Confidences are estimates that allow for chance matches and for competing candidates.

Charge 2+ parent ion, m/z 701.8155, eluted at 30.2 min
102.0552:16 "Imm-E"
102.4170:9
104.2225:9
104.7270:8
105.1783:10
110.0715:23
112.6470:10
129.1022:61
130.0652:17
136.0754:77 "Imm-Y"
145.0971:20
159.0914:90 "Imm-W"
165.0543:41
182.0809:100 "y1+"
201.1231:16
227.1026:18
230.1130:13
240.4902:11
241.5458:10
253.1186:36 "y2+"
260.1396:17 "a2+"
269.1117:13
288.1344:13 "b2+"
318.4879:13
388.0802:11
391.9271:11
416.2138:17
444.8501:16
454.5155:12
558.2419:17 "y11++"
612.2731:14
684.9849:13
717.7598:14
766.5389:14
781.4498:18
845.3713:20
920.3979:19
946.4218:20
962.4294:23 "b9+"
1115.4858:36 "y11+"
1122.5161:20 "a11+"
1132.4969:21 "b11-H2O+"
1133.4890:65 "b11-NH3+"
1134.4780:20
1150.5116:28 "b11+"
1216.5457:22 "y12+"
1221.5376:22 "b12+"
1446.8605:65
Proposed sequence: WTESRSAGSSTAY, 0.90
PTMs: none
Elemental formula: C59H87N17O23
Calculated monoisotopic mass: 1401.6161 Da
Bond coverage: 5 of 12
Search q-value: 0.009
Protein: Arrestin domain-containing protein 2 (ARRDC2, Q8TBH0)
Protein positions: 59-71
Taxon: Homo sapiens

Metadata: The material is from Homo sapiens. The peptides were not produced by a protease digestion step. The experiment used Q Exactive HF as its mass spectrometer.